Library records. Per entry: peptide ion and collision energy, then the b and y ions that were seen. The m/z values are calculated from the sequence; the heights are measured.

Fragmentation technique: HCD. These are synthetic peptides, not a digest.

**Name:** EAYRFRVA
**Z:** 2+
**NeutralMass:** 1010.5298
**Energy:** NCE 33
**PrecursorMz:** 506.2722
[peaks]
(441.751 1000) "y7 2+"
(412.214 880) "b6 2+"
(492.293 720) "y4"
(461.748 300) "b7 2+"
(406.232 250) "y6 2+"
(345.224 180) "y3"
(189.123 170) "y2"
(201.087 170) "b2"
(520.251 130) "b4"
(324.701 40) "y5 2+"
(667.320 40) "b5"
(811.457 30) "y6"

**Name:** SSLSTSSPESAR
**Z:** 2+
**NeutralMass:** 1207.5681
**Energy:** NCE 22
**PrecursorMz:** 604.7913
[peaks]
(921.427 1000) "y9"
(733.348 910) "y7"
(559.283 750) "y5"
(834.395 710) "y8"
(646.315 620) "y6"
(517.759 390) "y10 2+"
(375.187 340) "b4"
(288.155 250) "b3"
(175.071 110) "b2"
(476.235 100) "b5"
(563.267 90) "b6"
(1034.511 90) "y10"
(650.299 80) "b7"
(333.188 50) "y3"
(461.217 50) "y9 2+"
(561.275 40) "y11 2+"
(175.119 30) "y1"
(417.701 30) "y8 2+"
(246.156 20) "y2"
(462.231 20) "y4"
(876.395 10) "b9"

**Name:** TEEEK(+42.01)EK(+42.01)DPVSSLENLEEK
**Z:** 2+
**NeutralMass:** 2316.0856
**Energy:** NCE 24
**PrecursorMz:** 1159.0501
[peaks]
(1244.637 1000) "y11"
(1073.463 660) "b8"
(1359.664 590) "y12"
(1048.516 490) "y9"
(958.436 280) "b7"
(788.331 260) "b6"
(961.484 220) "y8"
(659.288 210) "b5"
(1529.769 210) "y13"
(632.325 200) "y5"
(1269.584 200) "b10"
(1658.812 200) "y14"
(405.198 190) "y3"
(761.368 170) "y6"
(914.962 160) "y15 2+"
(874.452 150) "y7"
(276.155 110) "y2"
(1044.005 80) "y17 2+"
(360.140 50) "b3"
(518.282 50) "y4"
(979.484 50) "y16 2+"
(489.183 40) "b4"

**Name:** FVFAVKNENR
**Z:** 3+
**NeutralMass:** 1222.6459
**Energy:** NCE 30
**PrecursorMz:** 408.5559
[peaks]
(489.262 1000) "y8 2+"
(532.247 770) "y4"
(660.342 730) "y5"
(415.728 510) "y7 2+"
(175.119 370) "y1"
(380.209 360) "y6 2+"
(759.411 360) "y6"
(330.675 350) "y5 2+"
(247.144 310) "b2"
(289.162 260) "y2"
(830.448 170) "y7"
(538.796 130) "y9 2+"
(418.204 120) "y3"
(394.213 30) "b3"
(525.274 20) "b9 2+"
(977.516 10) "y8"

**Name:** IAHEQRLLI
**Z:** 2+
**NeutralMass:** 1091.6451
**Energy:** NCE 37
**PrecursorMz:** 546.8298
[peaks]
(771.472 1000) "y6"
(454.769 810) "y7 2+"
(642.430 490) "y5"
(908.531 300) "y7"
(368.198 290) "b6 2+"
(490.288 280) "y8 2+"
(322.187 190) "b3"
(979.568 160) "y8"
(424.741 140) "b7 2+"
(132.102 130) "y1"
(514.371 80) "y4"
(735.390 70) "b6"
(185.128 60) "b2"
(245.186 40) "y2"
(481.283 40) "b8 2+"
(451.230 30) "b4"
(848.474 30) "b7"

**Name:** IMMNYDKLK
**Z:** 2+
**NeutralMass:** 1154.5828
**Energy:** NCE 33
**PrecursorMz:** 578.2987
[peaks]
(911.466 1000) "y7"
(245.132 410) "b2"
(780.425 400) "y6"
(1042.506 390) "y8"
(521.757 250) "y8 2+"
(666.382 170) "y5"
(388.292 150) "y3"
(456.236 150) "y7 2+"
(147.113 100) "y1"
(503.319 100) "y4"
(260.197 70) "y2"
(896.400 60) "b7"
(376.172 20) "b3"
(390.716 20) "y6 2+"
(490.215 20) "b4"
(653.279 20) "b5"
(1009.485 20) "b8"

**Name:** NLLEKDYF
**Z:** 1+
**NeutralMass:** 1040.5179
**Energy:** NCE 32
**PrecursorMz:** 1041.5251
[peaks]
(228.134 1000) "b2"
(341.218 770) "b3"
(713.383 760) "b6"
(572.271 600) "y4"
(876.446 290) "b7"
(470.261 240) "b4"
(701.314 220) "y5"
(814.398 130) "y6"
(329.150 50) "y2"

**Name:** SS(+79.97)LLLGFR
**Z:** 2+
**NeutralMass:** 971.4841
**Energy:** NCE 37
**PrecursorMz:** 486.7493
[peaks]
(492.293 1000) "y4"
(605.377 720) "y5"
(379.209 650) "y3"
(175.119 260) "y1"
(718.461 90) "y6"
(322.187 40) "y2"
(255.038 30) "b2"
(368.122 20) "b3"

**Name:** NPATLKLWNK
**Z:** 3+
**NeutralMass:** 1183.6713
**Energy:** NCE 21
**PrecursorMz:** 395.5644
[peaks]
(535.821 1000) "y9 2+"
(487.295 483) "y8 2+"
(344.711 241) "y5 2+"
(401.253 184) "y6 2+"
(451.777 184) "y7 2+"
(560.319 184) "y4"
(447.235 161) "y3"
(280.663 92) "y4 2+"
(212.103 80) "b2"
(688.414 57) "y5"
(261.156 34) "y2"
(147.113 23) "y1"
(902.546 23) "y7"
(283.140 11) "b3"

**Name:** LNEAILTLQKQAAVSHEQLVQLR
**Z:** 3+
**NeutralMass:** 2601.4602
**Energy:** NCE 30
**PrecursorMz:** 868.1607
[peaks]
(1031.592 1000) "y18 2+"
(975.050 804) "y17 2+"
(428.214 630) "b4"
(1109.606 478) "y9"
(924.526 457) "y16 2+"
(228.134 413) "b2"
(357.177 304) "b3"
(885.515 283) "y7"
(1088.134 283) "y19 2+"
(1022.574 261) "y8"
(1123.653 261) "y20 2+"
(756.473 239) "y6"
(803.955 239) "y14 2+"
(859.483 239) "b16 2+"
(511.791 196) "y8 2+"
(1350.749 196) "y12"
(541.298 174) "b5"
(1188.174 174) "y21 2+"
(1208.675 152) "y10"
(1279.712 152) "y11"
(175.119 130) "y1"
(416.262 109) "y3"
(555.307 109) "y9 2+"
(628.414 109) "y5"
(924.005 87) "b17 2+"
(1478.807 87) "y13"
(515.330 43) "y4"
(604.841 43) "y10 2+"
(640.359 43) "y11 2+"
(654.382 43) "b6"
(739.907 43) "y13 2+"
(288.203 22) "y2"
(675.878 22) "y12 2+"
(1606.902 22) "y14"

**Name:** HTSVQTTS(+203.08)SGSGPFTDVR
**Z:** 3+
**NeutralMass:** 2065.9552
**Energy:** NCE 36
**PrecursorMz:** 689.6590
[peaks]
(274.187 1000) "y2"
(239.114 670) "b2"
(935.458 190) "y9"
(175.119 160) "y1"
(734.383 160) "y6"
(1022.490 160) "y10"
(553.273 140) "b5"
(791.405 140) "y7"
(425.214 130) "b4"
(1312.602 70) "y11"
(637.330 60) "y5"
(878.437 60) "y8"
(914.932 60) "y16 2+"
(326.146 50) "b3"
(490.262 50) "y4"
(654.321 50) "b6"
(389.214 40) "y3"

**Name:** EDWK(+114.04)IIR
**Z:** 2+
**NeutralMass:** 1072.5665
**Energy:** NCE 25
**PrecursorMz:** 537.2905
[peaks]
(415.256 1000) "y5 2+"
(401.287 920) "y3"
(288.203 710) "y2"
(175.119 650) "y1"
(643.425 570) "y4"
(829.504 330) "y5"
(899.462 160) "b6"
(245.077 130) "b2"
(786.378 110) "b5"
(472.769 100) "y6 2+"
(673.294 90) "b4"
(431.156 70) "b3"
(322.216 60) "y4 2+"
(944.531 60) "y6"

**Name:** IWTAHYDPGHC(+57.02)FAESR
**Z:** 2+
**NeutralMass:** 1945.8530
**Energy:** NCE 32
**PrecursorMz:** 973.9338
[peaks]
(1060.463 1000) "y9"
(887.405 240) "b7"
(1175.490 180) "y10"
(1338.568 170) "b11"
(262.151 140) "y2"
(609.299 140) "y5"
(738.310 140) "y12 2+"
(300.171 100) "b2"
(824.352 100) "y14 2+"
(588.249 80) "y10 2+"
(772.378 80) "b6"
(401.218 60) "b3"
(769.330 60) "y6"
(773.828 60) "y13 2+"
(1475.612 60) "y12"
(175.119 40) "y1"
(530.735 40) "y9 2+"
(462.231 30) "y4"
(906.389 30) "y7"
(917.392 30) "y15 2+"
(963.410 30) "y8"
(1647.697 30) "y14"
(472.255 20) "b4"
(669.780 20) "y11 2+"
(1178.538 20) "b10"
(1546.649 20) "y13"
(1685.717 20) "b14"
(391.194 10) "y3"

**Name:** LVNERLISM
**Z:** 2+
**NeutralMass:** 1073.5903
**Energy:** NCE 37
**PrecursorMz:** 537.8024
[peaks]
(862.445 1000) "y7"
(150.058 250) "y1"
(237.090 220) "y2"
(961.514 220) "y8"
(612.346 200) "b5"
(725.430 180) "b6"
(213.160 110) "b2"
(838.515 100) "b7"
(748.402 80) "y6"
(619.360 70) "y5"
(327.203 30) "b3"
(925.547 30) "b8"
(306.677 20) "b5 2+"